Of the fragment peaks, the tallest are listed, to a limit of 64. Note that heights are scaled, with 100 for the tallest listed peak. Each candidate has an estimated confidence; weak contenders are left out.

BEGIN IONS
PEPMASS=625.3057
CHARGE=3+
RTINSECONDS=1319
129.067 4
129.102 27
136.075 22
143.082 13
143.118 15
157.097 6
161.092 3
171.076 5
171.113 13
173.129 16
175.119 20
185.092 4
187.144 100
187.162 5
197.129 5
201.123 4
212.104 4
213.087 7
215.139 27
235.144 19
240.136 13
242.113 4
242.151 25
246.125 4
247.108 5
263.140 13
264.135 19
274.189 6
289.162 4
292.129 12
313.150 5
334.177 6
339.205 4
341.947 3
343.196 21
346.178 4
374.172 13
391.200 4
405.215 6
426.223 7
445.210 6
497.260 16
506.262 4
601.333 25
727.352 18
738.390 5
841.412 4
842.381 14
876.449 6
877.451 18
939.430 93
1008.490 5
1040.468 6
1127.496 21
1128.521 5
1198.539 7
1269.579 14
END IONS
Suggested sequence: TLQYVAASTPDTEAHNR 99%
Share of listed intensity explained: 72%
Bonds covered: 14 of 16
Observed mass: 1872.895 Da
Peak identities: 175.12 (y_1), 289.16 (y_2), 426.22 (y_3), 497.26 (y_4), 727.35 (y_6), 842.38 (y_7), 939.43 (y_8), 1040.47 (y_9), 1127.50 (y_10), 1198.54 (y_11), 1269.58 (y_12), 215.14 (b_2), 343.20 (b_3), 506.26 (b_4), 197.13 (b_2-H2O), 187.14 (a_2), 143.08 (int AA), 143.12 (int VA-CO), 171.11 (int VA), 185.09 (int PD-CO), 213.09 (int PD), 235.14 (int YV-CO), 242.15 (int LQ), 263.14 (int YV), 264.14 (int QY-CO), 292.13 (int QY), 334.18 (int YVA), 391.20 (int QYV), 405.22 (int LQY), 136.08 (Imm-Y)

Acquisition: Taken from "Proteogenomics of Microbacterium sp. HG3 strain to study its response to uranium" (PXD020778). The origin of the sample is Microbacterium sp. Conditions of this sample: strain: HG3. Protein cleavage by trypsin. MS/MS acquired on Q Exactive HF.